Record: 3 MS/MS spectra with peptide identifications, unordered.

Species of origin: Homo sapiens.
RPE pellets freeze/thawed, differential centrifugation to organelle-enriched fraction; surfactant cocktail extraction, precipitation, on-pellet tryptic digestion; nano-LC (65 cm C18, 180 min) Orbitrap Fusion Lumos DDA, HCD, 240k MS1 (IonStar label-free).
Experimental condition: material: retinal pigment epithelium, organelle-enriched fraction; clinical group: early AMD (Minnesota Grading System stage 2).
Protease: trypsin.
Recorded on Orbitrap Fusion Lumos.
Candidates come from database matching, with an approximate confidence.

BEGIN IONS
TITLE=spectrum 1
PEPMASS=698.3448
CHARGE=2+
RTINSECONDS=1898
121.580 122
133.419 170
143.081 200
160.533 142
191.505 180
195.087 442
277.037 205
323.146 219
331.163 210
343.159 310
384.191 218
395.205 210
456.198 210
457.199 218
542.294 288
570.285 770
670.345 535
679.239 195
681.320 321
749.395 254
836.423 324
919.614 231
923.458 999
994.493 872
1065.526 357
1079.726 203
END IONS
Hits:
1. AASTAASSAAQNAFK [good, 90%]
Assigned peaks:
  923.458 y(9)
  994.493 y(10)
  1065.526 y(11)
  836.423 y(8)
  749.395 y(7)
  384.191 b(5)-H2O
  331.163 b(4)
  143.081 b(2)

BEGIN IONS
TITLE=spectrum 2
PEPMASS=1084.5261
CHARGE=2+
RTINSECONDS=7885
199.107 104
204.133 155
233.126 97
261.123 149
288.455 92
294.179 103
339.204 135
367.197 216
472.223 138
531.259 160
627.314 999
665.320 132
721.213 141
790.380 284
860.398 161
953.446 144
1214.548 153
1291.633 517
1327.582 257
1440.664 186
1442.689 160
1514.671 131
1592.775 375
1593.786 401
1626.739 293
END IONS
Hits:
1. FGLGNSPGFPLQYYPYYGK [good, 90%]
Assigned peaks:
  627.314 y(5)
  1291.633 y(10)
  1593.786 y(13) M+1
  1592.775 y(13)
  790.380 y(6)
  367.197 y(3)
  860.398 b(9)-NH3
  204.133 y(2)
  261.123 int YP
  953.446 y(7)
  472.223 b(5)-NH3
  339.204 int PLQ
  233.126 int YP-CO

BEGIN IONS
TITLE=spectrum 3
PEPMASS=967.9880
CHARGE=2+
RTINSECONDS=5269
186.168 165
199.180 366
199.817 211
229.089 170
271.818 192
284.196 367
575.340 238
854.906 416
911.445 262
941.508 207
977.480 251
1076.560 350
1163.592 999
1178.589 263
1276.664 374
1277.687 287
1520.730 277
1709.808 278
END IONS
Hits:
1. ILGMDELSEEDKLTVSR [firm, 99%]
Assigned peaks:
  1163.592 y(10)
  854.906 y(15)++
  1276.664 y(11)
  284.196 b(3)
  199.180 a(2)
  1076.560 y(9)
  1520.730 y(13)
  911.445 y(16)++
  575.340 y(5)